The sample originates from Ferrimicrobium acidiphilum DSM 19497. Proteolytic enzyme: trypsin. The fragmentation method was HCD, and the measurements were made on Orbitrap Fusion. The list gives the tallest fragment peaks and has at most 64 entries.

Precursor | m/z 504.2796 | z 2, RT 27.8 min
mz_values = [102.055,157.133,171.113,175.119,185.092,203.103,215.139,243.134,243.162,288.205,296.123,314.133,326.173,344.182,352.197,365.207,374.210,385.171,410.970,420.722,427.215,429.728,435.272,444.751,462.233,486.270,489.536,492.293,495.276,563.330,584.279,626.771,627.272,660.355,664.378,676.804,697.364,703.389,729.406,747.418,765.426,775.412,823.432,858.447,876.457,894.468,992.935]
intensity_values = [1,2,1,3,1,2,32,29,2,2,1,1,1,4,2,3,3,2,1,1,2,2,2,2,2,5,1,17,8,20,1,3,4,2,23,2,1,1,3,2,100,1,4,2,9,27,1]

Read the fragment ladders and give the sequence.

The neutral mass calculated from the precursor m/z 504.2796 and charge 2+ is 1006.545 Da.

The y-ion series, read from the C-terminus, with a start of 19.018 (water plus a proton):
y1 175.119: +156.101 = R
y2 288.205: +113.086 = L/I
y3 435.272: +147.067 = F
y4 492.293: +57.021 = G
y5 563.330: +71.037 = A
y6 664.378: +101.048 = T
y7 765.426: +101.048 = T
y8 894.468: +129.042 = E
MH+ - last y ion: 113.08 = L/I

The b ladder begins at 1.007 (a proton) and is read from the N-terminus:
b2 243.134: +242.127 = a gap consistent with E + L/I, or K + N
b3 344.182: +101.048 = T

Assigned peptide IETTAGFLR, theoretical mass 1006.545 Da. The mass differences alone cannot distinguish L from I.

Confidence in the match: secure
Peak assignments:
102.055 → imm. E
175.119 → y1
185.092 → int(TT-H2O)
203.103 → int(TT)
215.139 → a2
243.134 → b2
288.205 → y2
326.173 → b3-H2O
344.182 → b3
374.210 → y7-H2O 2+
427.215 → b4-H2O
435.272 → y3
492.293 → y4
495.276 → p-H2O 2+
563.330 → y5
664.378 → y6
747.418 → y7-H2O
765.426 → y7
876.457 → y8-H2O
894.468 → y8